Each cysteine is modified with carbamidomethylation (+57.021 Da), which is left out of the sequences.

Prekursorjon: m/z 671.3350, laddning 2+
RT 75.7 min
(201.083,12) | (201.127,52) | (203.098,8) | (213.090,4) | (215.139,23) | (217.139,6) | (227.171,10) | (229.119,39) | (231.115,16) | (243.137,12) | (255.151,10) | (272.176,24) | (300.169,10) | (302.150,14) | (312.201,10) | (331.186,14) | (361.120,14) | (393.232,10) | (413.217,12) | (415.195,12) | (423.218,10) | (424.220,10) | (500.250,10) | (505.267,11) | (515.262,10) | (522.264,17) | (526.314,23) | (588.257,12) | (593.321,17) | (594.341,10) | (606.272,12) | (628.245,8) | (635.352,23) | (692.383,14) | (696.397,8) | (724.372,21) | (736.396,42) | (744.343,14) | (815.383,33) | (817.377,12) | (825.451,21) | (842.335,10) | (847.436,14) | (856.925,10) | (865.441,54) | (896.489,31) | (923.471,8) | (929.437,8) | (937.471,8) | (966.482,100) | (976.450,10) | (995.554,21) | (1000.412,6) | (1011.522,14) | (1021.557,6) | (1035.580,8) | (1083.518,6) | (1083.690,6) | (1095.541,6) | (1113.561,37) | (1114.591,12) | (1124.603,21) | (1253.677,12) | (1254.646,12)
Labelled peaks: 201.127 -> a2, 229.119 -> b2, 393.232 -> y3, 424.220 -> y7-H2O(2+), 522.264 -> y4, 588.257 -> b5-H2O, 606.272 -> b5, 635.352 -> y5, 736.396 -> y6, 847.436 -> y7-H2O, 865.441 -> y7, 966.482 -> y8, 1095.541 -> y9-H2O, 1113.561 -> y9
Suggested sequence: DLFTETLEAFR, 99%
Theoretical neutral mass: 1340.6612 Da
Precursor error: -4.3 ppm
Cleavages seen: 7 of 10
Order not shown by the fragments: D1-L2, A9-R11

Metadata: Organism of origin: Oncorhynchus mykiss. Digestion was done with trypsin. Acquisition was done on TripleTOF 5600.